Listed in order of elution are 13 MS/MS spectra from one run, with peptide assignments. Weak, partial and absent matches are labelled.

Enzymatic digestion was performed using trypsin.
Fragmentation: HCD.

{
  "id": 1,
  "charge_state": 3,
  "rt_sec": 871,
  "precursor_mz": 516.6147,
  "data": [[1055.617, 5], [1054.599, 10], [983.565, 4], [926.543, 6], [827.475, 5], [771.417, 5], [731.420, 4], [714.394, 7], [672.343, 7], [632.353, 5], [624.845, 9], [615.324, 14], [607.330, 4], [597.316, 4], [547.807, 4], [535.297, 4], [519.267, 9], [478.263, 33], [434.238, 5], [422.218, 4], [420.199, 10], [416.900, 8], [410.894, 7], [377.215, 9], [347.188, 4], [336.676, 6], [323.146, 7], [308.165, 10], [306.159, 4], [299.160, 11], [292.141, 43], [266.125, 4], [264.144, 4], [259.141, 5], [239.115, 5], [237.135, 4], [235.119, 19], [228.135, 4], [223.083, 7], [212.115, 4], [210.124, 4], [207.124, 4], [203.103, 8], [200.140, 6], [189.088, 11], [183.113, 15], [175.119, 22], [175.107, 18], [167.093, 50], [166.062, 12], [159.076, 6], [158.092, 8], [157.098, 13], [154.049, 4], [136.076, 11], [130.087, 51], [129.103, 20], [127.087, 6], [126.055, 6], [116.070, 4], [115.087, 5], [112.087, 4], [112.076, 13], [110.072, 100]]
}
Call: TTPH(cam)QVLVHTTTR
Confidence: 70%
Observed mass: 1546.822 Da
Marked peaks:
110.07: imm H
478.26: y4
175.12: y1
175.11: a2
615.32: y5
299.16: y5-H2O²⁺
420.20: internal PH(cam)Q
308.17: y5²⁺
1054.60: y9
519.27: internal PH(cam)QV
377.22: y3
624.85: y10²⁺
203.10: b2
416.90: y10³⁺
158.09: y1-NH3
714.39: y6
926.54: y8
827.48: y7
632.35: internal PH(cam)QVL
259.14: y2-NH3
112.09: imm R-NH3
422.22: internal H(cam)QV
535.30: internal H(cam)QVL
597.32: y5-H2O
731.42: internal PH(cam)QVLV

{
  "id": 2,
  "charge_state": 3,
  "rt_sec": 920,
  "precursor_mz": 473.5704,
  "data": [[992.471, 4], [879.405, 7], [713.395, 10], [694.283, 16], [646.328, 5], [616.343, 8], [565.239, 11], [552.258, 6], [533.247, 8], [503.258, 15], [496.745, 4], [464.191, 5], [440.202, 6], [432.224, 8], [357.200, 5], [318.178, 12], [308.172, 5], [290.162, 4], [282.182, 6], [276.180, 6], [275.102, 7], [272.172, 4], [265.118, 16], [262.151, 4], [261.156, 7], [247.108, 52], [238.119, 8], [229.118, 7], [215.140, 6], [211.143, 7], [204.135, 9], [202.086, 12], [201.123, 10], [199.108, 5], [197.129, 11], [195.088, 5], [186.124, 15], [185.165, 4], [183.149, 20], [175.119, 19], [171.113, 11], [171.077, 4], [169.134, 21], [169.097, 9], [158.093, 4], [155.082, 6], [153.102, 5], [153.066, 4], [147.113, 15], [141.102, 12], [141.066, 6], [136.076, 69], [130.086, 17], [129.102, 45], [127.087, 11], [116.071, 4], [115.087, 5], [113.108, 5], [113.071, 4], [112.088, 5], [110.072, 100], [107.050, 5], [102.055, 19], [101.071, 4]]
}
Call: TPVELK(cam)ETC(cam)ER
Confidence: 40%
Observed mass: 1417.689 Da
Marked peaks:
175.12: y1
102.06: imm E
694.28: y5
171.11: a2
565.24: y4
879.41: y6
552.26: y8-H2O²⁺
440.20: y6²⁺
199.11: b2
112.09: imm R-NH3
464.19: y3
158.09: y1-NH3
496.75: y7²⁺

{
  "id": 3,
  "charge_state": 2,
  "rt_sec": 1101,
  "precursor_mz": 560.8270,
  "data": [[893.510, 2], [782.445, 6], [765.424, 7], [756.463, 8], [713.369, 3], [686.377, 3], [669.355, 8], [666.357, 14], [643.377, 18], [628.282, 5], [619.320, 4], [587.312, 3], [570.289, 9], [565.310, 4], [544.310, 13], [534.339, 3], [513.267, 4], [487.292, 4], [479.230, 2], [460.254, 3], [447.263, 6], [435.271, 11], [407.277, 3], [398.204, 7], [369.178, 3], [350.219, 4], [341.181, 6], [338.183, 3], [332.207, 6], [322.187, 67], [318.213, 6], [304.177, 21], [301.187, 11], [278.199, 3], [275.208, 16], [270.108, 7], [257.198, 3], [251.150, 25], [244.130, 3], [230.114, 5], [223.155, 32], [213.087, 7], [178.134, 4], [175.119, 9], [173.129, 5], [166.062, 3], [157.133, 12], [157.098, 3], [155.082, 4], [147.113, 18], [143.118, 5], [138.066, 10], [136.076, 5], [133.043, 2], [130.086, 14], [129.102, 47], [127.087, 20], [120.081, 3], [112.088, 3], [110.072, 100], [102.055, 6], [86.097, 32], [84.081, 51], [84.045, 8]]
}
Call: none found
Observed mass: 1119.639 Da

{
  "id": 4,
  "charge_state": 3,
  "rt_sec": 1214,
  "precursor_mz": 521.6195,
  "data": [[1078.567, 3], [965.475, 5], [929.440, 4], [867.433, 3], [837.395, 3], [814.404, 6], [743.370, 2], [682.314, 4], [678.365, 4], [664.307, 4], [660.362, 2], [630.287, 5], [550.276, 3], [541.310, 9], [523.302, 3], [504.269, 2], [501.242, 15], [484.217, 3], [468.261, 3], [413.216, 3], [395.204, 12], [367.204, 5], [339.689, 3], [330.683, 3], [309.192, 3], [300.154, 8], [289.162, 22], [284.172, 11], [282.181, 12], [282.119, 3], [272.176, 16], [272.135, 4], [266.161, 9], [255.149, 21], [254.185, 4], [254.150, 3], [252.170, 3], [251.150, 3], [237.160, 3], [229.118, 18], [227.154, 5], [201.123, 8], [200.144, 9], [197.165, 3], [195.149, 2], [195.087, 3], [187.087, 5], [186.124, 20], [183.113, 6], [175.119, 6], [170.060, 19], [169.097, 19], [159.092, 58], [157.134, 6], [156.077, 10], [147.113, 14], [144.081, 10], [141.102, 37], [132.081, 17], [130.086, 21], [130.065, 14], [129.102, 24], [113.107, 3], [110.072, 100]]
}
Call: WLK(cam)LSAEHGSLHK
Confidence: 70%
Observed mass: 1561.837 Da
Marked peaks:
110.07: imm H
159.09: imm W
129.10: y1-H2O
130.09: y1-NH3
272.18: a2
147.11: y1
395.20: y7-H2O²⁺
284.17: y2
266.16: y2-H2O
541.31: y5
965.48: y9
678.37: y6
468.26: b3-NH3
523.30: y5-H2O
339.69: y6²⁺
330.68: y6-H2O²⁺
282.12: internal HGS
1078.57: y10
660.36: y6-H2O

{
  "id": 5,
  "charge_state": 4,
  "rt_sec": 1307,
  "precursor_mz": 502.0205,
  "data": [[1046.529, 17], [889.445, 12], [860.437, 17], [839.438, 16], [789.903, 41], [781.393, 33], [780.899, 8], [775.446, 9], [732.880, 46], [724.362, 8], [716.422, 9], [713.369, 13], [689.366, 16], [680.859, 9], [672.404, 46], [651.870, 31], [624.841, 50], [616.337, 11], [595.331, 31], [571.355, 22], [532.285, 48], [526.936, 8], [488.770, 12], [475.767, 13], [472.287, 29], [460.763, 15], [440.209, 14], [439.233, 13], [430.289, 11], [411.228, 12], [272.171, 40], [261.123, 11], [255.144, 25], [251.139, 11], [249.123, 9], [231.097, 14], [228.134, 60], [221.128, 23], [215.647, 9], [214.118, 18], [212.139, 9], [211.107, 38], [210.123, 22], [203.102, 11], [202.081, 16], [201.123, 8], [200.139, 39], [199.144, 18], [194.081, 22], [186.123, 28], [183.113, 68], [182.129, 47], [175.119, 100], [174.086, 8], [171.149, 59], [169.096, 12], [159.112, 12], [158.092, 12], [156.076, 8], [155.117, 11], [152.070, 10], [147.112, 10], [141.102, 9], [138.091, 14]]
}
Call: VQVVNSEGKSVFNGEVRR selected as M+1
Confidence: 99%
Bond coverage: 11 of 17 | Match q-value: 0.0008 | Observed mass: 2004.053 Da (M+1 peak)
Marked peaks:
175.12: y1
228.13: b2
171.15: internal VV-CO
624.84: y11²⁺
532.29: y9²⁺
732.88: y13²⁺
789.90: y14²⁺
200.14: a2
211.11: b2-NH3
781.39: y14-NH3²⁺
186.12: internal GK
210.12: b2-H2O
214.12: internal VN
199.14: internal VV
1046.53: y9-NH3
860.44: y7-NH3
689.37: y12²⁺
202.08: internal NS
839.44: y15²⁺
713.37: y6-NH3
439.23: y7²⁺
488.77: y8²⁺
158.09: y1-NH3
430.29: y3
616.34: y11-NH3²⁺
680.86: y12-NH3²⁺
215.65: y3²⁺
526.94: y14³⁺
724.36: y13-NH3²⁺
174.09: internal NS-CO
780.90: y14-H2O²⁺

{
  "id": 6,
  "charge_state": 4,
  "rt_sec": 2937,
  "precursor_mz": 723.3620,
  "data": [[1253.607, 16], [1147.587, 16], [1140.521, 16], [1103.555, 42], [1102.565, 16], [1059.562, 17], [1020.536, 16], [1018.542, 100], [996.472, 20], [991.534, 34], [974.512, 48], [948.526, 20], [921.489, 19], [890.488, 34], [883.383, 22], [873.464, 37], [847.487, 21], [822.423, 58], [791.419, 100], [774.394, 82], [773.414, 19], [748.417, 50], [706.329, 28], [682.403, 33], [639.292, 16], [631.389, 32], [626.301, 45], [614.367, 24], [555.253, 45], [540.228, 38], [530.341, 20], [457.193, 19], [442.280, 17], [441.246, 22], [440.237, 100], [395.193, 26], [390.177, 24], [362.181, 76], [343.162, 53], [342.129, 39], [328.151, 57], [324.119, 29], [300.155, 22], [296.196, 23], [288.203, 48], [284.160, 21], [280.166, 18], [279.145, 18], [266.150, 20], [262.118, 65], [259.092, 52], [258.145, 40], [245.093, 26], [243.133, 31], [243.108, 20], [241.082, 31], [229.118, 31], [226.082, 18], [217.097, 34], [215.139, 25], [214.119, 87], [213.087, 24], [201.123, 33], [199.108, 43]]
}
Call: FNQPIFHC(cam)NNISGLVEPVVPADQHR selected as M+2
Confidence: 70%
Other candidates: FNQPIFHC(cam)N(deam)NISGLVEPVVPADQHR selected as M+1 (10%); FNQPIFHC(cam)NN(deam)ISGLVEPVVPADQHR selected as M+1 (10%)
Observed mass: 2889.419 Da (M+2 peak)
Marked peaks for the first candidate:
440.24: y3
1018.54: y9
362.18: y6²⁺
262.12: b2
822.42: y7
626.30: y5
258.15: internal ISG
706.33: y6-NH3
245.09: b2-NH3
390.18: b3
296.20: internal PVV
921.49: y8
1147.59: y10

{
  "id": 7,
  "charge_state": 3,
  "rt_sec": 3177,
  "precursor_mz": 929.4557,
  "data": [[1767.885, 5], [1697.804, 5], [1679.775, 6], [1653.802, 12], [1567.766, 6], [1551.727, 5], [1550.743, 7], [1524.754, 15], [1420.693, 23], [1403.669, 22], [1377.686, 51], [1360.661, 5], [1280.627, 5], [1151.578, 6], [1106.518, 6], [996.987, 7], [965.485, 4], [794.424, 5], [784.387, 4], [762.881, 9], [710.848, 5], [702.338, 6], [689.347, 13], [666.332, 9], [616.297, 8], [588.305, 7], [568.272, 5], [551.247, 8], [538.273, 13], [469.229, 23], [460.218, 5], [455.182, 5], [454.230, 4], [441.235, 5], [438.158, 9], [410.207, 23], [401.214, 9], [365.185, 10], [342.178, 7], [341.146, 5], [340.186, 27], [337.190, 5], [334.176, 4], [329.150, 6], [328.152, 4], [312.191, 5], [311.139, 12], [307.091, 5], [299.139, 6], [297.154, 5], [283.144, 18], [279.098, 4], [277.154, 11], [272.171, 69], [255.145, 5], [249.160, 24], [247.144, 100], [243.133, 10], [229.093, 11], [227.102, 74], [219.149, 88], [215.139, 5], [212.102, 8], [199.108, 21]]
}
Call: no confident match
Observed mass: 2785.345 Da

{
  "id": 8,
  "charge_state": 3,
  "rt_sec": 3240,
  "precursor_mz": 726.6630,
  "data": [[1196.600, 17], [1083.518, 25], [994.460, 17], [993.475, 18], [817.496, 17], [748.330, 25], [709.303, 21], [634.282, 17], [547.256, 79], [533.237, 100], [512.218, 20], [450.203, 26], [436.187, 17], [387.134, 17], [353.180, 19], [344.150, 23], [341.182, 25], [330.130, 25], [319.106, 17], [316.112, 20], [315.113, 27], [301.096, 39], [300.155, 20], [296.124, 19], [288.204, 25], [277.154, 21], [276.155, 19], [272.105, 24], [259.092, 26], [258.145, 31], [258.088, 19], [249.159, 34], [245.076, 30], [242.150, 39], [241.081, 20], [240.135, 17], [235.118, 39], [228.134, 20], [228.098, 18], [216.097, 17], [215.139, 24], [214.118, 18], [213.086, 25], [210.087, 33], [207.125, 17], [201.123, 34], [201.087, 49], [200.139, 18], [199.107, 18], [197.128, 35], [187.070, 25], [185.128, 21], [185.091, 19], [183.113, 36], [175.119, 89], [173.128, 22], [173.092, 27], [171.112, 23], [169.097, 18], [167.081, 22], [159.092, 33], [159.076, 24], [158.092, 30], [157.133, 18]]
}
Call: ASC(cam)LADEVAEEIQNTPC(pam)EK
Confidence: 35%
Observed mass: 2176.967 Da
Marked peaks:
547.26: y4
301.10: b3-H2O
258.15: y2-H2O
450.20: y3
159.08: b2
276.16: y2
319.11: b3

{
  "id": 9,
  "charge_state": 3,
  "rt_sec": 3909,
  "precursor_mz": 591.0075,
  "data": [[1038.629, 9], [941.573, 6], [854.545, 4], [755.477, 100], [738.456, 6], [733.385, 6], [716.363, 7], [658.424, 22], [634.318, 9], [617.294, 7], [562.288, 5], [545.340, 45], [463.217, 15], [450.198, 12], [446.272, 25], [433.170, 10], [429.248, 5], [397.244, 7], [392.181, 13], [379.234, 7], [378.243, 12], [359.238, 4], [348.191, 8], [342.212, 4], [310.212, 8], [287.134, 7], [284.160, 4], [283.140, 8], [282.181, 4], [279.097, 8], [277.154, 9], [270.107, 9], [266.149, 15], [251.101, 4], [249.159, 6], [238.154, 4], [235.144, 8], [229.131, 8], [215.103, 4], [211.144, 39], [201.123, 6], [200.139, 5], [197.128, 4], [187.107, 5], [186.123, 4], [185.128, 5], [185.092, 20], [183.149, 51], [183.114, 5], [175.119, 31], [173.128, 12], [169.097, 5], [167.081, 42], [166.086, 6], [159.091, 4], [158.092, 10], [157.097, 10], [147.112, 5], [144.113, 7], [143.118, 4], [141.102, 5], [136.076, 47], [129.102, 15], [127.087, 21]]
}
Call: (carb)-KDYLAVPSVPLVSLAR
Confidence: 45%
Other candidates: K(carb)DYLAVPSVPLVSLAR (40%)
Observed mass: 1770.001 Da
Marked peaks for the first candidate:
755.48: y7
183.15: internal PL-CO
136.08: imm Y
545.34: y5
167.08: internal PS-H2O
211.14: internal PL
175.12: y1
446.27: y4
658.42: y6
185.09: internal PS
266.15: internal VPS-H2O
463.22: internal DYLA
392.18: internal DYL
450.20: b3
378.24: y7²⁺
173.13: internal SL-CO
157.10: internal PS-CO
433.17: b3-NH3
158.09: y1-NH3
277.15: internal YL
270.11: b2-NH3
1038.63: y10
634.32: b5
279.10: internal DY
348.19: internal YLA
229.13: y2-NH3
310.21: internal VPL
617.29: b5-NH3
397.24: internal SVPL
716.36: b6-NH3
287.13: b2
144.11: a1
201.12: internal SL
941.57: y9
249.16: internal YL-CO
738.46: y7-NH3
733.39: b6
187.11: internal SV
185.13: internal LA
183.11: internal SL-H2O
169.10: internal SV-H2O
429.25: y4-NH3
251.10: internal DY-CO
284.16: internal VPS
197.13: internal VP
359.24: y3
854.55: y8
342.21: y3-NH3

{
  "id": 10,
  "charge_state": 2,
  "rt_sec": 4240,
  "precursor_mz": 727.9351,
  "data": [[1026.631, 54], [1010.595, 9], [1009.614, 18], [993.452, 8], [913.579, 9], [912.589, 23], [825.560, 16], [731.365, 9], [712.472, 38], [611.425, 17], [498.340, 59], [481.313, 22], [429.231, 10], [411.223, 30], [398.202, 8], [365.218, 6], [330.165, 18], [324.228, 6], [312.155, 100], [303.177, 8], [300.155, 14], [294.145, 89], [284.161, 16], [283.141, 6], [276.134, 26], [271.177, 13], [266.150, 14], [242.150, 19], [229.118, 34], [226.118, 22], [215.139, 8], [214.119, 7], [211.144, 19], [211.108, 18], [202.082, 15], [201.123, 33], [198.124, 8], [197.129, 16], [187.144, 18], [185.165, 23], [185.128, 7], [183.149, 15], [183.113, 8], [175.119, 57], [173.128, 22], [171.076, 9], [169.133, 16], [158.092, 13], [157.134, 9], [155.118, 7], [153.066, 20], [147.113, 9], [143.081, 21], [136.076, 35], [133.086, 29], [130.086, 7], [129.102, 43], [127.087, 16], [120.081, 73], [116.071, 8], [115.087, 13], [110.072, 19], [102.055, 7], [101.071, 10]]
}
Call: (fo)-ISTVNSLTLPILR
Confidence: 85%
Bond coverage: 9 of 12 | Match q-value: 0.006 | Observed mass: 1453.856 Da
Marked peaks:
312.16: b3-H2O
498.34: y4
175.12: y1
1026.63: y9
712.47: y6
229.12: b2
201.12: a2
411.22: b4-H2O
912.59: y8
481.31: y4-NH3
211.14: internal LP
187.14: internal LT-CO
330.17: b3
211.11: b2-H2O
1009.61: y9-NH3
611.43: y5
197.13: internal LT-H2O
825.56: y7
183.15: internal LP-CO
202.08: internal NS
271.18: y2-NH3
158.09: y1-NH3
429.23: b4
215.14: internal LT
214.12: internal VN
324.23: internal LPI

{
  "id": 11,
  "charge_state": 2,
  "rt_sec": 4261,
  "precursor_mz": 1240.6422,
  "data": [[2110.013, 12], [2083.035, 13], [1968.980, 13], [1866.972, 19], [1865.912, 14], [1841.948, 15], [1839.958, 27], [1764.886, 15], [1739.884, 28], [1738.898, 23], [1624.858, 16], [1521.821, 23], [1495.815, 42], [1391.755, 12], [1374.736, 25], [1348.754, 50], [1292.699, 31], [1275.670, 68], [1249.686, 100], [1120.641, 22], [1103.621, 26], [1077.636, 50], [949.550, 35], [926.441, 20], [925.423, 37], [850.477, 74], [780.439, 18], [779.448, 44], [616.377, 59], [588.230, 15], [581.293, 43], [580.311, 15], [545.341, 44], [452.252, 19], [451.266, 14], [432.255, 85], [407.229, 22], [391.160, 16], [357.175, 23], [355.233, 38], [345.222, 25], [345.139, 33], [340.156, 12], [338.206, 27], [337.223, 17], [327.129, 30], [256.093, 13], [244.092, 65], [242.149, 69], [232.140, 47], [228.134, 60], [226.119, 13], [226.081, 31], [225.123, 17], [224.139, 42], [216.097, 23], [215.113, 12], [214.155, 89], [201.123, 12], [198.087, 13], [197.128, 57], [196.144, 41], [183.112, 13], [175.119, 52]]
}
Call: no peptide assigned
Observed mass: 2479.270 Da

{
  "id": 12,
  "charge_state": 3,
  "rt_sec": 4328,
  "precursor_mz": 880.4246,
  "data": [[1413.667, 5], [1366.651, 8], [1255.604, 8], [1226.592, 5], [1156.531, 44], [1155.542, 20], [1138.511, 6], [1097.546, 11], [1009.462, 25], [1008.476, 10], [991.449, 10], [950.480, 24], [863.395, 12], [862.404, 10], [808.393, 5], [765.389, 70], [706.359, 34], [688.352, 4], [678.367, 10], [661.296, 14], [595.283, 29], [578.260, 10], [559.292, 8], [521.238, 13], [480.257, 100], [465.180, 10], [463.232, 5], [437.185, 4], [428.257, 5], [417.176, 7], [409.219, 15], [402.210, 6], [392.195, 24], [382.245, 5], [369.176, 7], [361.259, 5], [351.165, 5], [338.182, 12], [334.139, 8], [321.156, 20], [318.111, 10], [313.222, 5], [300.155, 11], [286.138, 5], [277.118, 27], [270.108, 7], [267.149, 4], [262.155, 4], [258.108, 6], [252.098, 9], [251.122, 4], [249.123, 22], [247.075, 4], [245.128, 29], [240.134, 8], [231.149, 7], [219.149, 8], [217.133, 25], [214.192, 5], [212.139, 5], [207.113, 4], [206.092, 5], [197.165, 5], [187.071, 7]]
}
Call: KIADMFPFFEGTVFEN(deam)GIDAAYR
Confidence: 98%
Bond coverage: 15 of 22 | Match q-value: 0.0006 | Observed mass: 2638.252 Da
Marked peaks:
480.26: y4
765.39: y7
1156.53: y10
706.36: b6
595.28: y5
245.13: internal FP
277.12: internal FE
1009.46: y9
217.13: internal FP-CO
392.20: y3-NH3
950.48: b8
249.12: internal FE-CO
321.16: y2-NH3
409.22: y3
521.24: internal PFFE
338.18: y2
863.40: y8-NH3
300.16: internal IAD
1097.55: b9
991.45: y9-H2O
318.11: internal ADM
678.37: a6
465.18: internal ADMF
862.40: y8-H2O
578.26: y5-NH3
1255.60: y11
334.14: internal FEG
1366.65: b12-H2O
559.29: b5
187.07: internal AD
258.11: internal DAA
1138.51: y10-H2O
402.21: b7²⁺
1413.67: y13
286.14: internal N(deam)GI
313.22: b3
1226.59: b10
214.19: a2
463.23: y4-NH3
247.08: internal DM
688.35: b6-H2O

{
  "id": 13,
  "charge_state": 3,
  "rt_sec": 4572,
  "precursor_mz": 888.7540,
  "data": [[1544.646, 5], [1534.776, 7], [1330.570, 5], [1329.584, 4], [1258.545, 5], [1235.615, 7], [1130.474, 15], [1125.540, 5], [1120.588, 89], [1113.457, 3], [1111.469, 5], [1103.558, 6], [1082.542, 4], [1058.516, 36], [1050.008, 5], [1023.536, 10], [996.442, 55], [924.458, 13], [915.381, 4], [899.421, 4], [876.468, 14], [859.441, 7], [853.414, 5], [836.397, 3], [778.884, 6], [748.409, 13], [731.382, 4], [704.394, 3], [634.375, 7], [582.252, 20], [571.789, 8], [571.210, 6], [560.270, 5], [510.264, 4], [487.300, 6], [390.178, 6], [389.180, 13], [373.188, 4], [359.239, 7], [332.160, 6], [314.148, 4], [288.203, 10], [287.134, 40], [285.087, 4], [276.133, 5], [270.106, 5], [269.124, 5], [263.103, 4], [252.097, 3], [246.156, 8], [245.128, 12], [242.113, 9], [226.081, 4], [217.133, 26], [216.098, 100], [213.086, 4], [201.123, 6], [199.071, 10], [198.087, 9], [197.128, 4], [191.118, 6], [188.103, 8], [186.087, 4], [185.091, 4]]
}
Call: TNAFDPFSLDLWDPFQNFQLAR, carrying a sodium ion in place of a proton (+21.982 Da) at an undetermined site
Confidence: 90%
Observed mass: 2663.240 Da
Marked peaks:
216.10: b2
1120.59: y9
287.13: b3
1058.52: y17²⁺
217.13: internal PF-CO
582.25: internal PFSLD(na)
1130.47: b10
876.47: y7
748.41: y6
245.13: internal PF
199.07: b2-NH3
1023.54: y8
198.09: b2-H2O
188.10: a2
246.16: y2
359.24: y3
1235.62: y10
1534.78: y12
859.44: y7-NH3
390.18: internal FQN
332.16: internal PFS
201.12: internal SL
1103.56: y9-NH3
487.30: y4
276.13: internal FQ
269.12: b3-H2O
1050.01: y17-NH3²⁺
270.11: b3-NH3
314.15: internal PFS-H2O
186.09: internal NA
373.19: internal PFQ
185.09: internal DP-CO
213.09: internal DP
731.38: y6-NH3
263.10: internal FD
1113.46: b10-NH3
836.40: y13²⁺